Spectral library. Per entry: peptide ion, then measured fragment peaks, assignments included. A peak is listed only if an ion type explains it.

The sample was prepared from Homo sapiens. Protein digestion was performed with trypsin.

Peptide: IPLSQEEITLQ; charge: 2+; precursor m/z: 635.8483
  993.527 : 100 (b9-H2O)
  797.408 : 66 (b7)
  910.490 : 53 (b8)
  260.158 : 36 (y2)
  684.315 : 36 (internal-PLSQEE)
  668.358 : 27 (b6)
  1011.547 : 24 (b9)
  539.318 : 18 (b5)
  474.298 : 12 (y4)
  474.183 : 12 (internal-SQEE)
  411.259 : 10 (b4)
Probability correct: 99%

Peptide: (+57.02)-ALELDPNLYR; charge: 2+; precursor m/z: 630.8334
  662.361 : 100 (y5)
  1019.515 : 54 (y8)
  777.390 : 24 (y6)
  371.191 : 14 (b3)
  890.474 : 13 (y7)
  214.154 : 8 (a2)
  1001.511 : 6 (y8-H2O)
  1132.596 : 5 (y9)
  645.338 : 5 (y5-NH3)
  242.150 : 4 (b2)
  451.265 : 3 (y3)
  565.304 : 3 (y4)
  872.456 : 2 (y7-H2O)
  484.275 : 2 (b4)
  338.183 : 2 (y2)
  1002.497 : 2 (y8-NH3)
  456.281 : 1 (a4)
Probability correct: 85%

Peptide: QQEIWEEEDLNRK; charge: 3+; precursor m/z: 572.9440
  481.239 : 100 (b4-H2O)
  566.941 : 92 (precursor-H2O+++)
  645.366 : 92 (y5)
  530.340 : 90 (y4)
  609.791 : 71 (y9++)
  774.413 : 63 (y6)
  369.138 : 49 (b3-NH3)
  1032.495 : 46 (y8)
  601.275 : 43 (y9-NH3++)
  666.333 : 40 (y10++)
  903.451 : 31 (y7)
  452.229 : 28 (y7++)
  730.851 : 25 (y11++)
  668.303 : 21 (b5-NH3)
  239.117 : 17 (b2-H2O)
  516.745 : 16 (y8++)
  507.745 : 15 (y8-H2O++)
  368.153 : 14 (b3-H2O)
  300.170 : 14 (internal-IW)
  314.186 : 13 (y5-H2O++)
  443.225 : 13 (y7-H2O++)
Probability correct: 99%